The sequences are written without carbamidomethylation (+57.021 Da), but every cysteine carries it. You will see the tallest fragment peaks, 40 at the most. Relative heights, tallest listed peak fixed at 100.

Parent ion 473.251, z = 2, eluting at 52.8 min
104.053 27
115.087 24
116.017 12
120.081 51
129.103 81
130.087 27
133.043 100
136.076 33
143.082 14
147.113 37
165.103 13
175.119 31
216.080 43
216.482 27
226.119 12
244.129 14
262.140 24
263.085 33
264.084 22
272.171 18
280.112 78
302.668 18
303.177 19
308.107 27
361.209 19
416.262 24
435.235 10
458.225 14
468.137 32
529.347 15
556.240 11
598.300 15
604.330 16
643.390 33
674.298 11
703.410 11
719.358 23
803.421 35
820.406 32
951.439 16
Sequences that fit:
  AACNLLQR, 99%
Modified residues: only the fixed ones
Chemical formula: C38H68N14O12S
Matched intensity: 27%
Cleavages seen: 6 of 7
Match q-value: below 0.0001
From protein: ATP-dependent 6-phosphofructokinase, platelet type (PFKP, Q01813)
Taxon: Homo sapiens
Measured neutral mass: 944.487 Da
Order not fixed by the main ion series: none
Peaks accounted for:
115.087 → a2
133.043 → imm C(cam)
143.082 → b2
175.119 → y1
303.177 → y2
416.262 → y3
529.347 → y4
643.390 → y5
803.421 → y6
Probably mixed in: CFCMTDDKVDK [z=3] - y1 147.113, y2 262.140, b2 308.107, y3 361.209, b3 468.137, y5 604.330, y6 719.358, y7 820.406

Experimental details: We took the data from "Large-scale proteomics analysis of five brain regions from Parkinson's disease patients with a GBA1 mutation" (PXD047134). The material is from Homo sapiens. Sample details: material: brain tissue; clinical group: idiopathic Parkinson's disease. Proteolysis was carried out with trypsin. Spectra from Q Exactive HF, fragmentation method HCD.